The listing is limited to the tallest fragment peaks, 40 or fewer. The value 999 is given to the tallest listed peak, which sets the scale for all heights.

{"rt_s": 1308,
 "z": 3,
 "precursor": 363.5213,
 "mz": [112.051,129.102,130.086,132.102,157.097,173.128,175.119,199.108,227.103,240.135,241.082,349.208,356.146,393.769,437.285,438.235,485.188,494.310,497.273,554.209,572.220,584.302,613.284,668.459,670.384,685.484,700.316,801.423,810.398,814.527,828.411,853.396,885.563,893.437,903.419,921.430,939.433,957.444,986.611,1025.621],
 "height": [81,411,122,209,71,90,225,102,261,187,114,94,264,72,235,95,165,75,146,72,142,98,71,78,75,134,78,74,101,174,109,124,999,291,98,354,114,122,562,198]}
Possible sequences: {"KEKPEEESL": "60%", "PESEGISSGLL": "5%", "another sequence or form": "35%"}
More than one peptide fits the precursor and some of the fragments.
Peak labels (first sequence): {"132.102": "y1", "240.135": "b2-H2O", "853.396": "b7-NH3", "939.433": "b8-H2O", "957.444": "b8"}
Probably mixed in: TTAELIRKR, charge 3, m/z 363.23; its peaks: y1 175.119, y5 685.484, y6 814.527, y7 885.563, y8 986.611

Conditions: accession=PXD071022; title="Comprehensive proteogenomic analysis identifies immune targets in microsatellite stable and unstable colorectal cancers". Sample: Homo sapiens. The sample: material: primary tumor tissue (colon); clinical group: colorectal adenocarcinoma; extract: HLA class I peptides (W6/32 immunoprecipitation). The peptides were not produced by a protease digestion step. These spectra were measured on Orbitrap Ascend.